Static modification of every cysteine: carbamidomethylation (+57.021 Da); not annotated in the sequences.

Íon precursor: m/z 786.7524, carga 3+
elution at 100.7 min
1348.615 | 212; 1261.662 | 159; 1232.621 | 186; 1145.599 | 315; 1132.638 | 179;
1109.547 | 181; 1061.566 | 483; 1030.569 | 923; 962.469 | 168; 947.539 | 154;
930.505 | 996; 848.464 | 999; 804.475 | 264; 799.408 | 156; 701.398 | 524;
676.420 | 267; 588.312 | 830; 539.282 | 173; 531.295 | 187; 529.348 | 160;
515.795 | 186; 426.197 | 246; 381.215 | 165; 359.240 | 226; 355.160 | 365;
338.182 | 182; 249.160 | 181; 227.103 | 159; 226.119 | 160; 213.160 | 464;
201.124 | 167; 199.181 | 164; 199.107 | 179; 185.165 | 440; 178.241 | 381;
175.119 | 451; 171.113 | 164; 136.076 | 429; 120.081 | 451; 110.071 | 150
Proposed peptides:
1. IVVDPATNETSVANVFIGGDALR [strong]
Formula: C103H168N28O35 | Monoisotopic mass: 2357.2227 Da | Mass error: +5.4 ppm | Explained intensity: 51% | Backbone bonds with an ion: 9 of 22 | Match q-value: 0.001
Fragment annotation:
1348.615 | 212 = n/a; 1261.662 | 159 = n/a; 1232.621 | 186 = n/a; 1145.599 | 315 = n/a; 1132.638 | 179 = n/a;
1109.547 | 181 = b11-H2O; 1061.566 | 483 = y10; 1030.569 | 923 = n/a; 962.469 | 168 = n/a; 947.539 | 154 = y9;
930.505 | 996 = y9-NH3; 848.464 | 999 = y8; 804.475 | 264 = n/a; 799.408 | 156 = n/a; 701.398 | 524 = y7;
676.420 | 267 = n/a; 588.312 | 830 = y6; 539.282 | 173 = n/a; 531.295 | 187 = y5; 529.348 | 160 = n/a;
515.795 | 186 = n/a; 426.197 | 246 = n/a; 381.215 | 165 = n/a; 359.240 | 226 = y3; 355.160 | 365 = n/a;
338.182 | 182 = n/a; 249.160 | 181 = n/a; 227.103 | 159 = n/a; 226.119 | 160 = n/a; 213.160 | 464 = b2;
201.124 | 167 = n/a; 199.181 | 164 = n/a; 199.107 | 179 = n/a; 185.165 | 440 = a2; 178.241 | 381 = n/a;
175.119 | 451 = y1; 171.113 | 164 = int. VA; 136.076 | 429 = n/a; 120.081 | 451 = imm F; 110.071 | 150 = n/a

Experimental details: The sample originates from Moorella thermoacetica ATCC 39073. Conditions of this sample: strain: ATCC 39073. The peptides come from proteins digested with trypsin. Fragmentation was carried out by HCD, with Orbitrap Fusion Lumos as the instrument.